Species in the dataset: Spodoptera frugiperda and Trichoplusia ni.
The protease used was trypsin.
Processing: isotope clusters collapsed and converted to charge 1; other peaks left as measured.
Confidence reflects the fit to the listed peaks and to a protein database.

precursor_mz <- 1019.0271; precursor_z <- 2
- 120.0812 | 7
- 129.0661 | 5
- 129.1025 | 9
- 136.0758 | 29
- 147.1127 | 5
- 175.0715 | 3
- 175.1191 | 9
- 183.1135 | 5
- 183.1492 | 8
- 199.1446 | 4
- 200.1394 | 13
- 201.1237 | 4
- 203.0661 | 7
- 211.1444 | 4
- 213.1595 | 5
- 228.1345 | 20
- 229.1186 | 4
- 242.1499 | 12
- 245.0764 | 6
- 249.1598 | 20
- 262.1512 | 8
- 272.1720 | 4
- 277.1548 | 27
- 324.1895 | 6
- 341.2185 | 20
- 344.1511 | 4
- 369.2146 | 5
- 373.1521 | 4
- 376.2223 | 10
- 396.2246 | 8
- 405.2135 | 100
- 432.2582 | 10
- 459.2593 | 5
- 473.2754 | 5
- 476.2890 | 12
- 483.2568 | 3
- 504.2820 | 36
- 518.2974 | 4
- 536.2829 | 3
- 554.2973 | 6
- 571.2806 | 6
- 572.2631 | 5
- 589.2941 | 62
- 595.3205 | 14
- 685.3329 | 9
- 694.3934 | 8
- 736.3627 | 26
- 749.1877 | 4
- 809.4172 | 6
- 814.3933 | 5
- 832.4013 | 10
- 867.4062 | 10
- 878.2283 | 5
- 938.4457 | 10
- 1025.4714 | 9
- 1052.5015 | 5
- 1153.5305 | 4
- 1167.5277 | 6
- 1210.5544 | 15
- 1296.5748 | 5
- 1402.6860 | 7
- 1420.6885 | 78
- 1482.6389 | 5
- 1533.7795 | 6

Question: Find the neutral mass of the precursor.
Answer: 2036.040 Da, which is the difference m/z − 1.00728 multiplied by 2.

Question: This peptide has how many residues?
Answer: A total of 20 residues.

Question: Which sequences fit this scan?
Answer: YLQVIPLGGASAMFPSSGNK
ID confidence: confident

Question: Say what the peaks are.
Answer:
120.08 immonium F
129.07 int GA
129.10 y1-H2O
136.08 immonium Y
147.11 y1
175.07 int SS
183.15 int IP-CO
200.14 int QV-CO
211.14 int IP
213.16 int VI
228.13 int QV
242.15 int LQ
249.16 a2
277.15 b2
341.22 int LQV
396.22 int PLGGA
405.21 b3
476.29 a4
483.26 int PLGGAS
504.28 b4
571.28 y6-H2O
572.26 y6-NH3
589.29 y6
736.36 y7
867.41 y8
938.45 y9
1025.47 y10
1153.53 y12
1210.55 y13
1402.69 y15-H2O
1420.69 y15
1533.78 y16

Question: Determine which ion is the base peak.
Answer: m/z 405.2135 corresponds to b3, i.e. the first 3 residues (YLQ), charge 1+.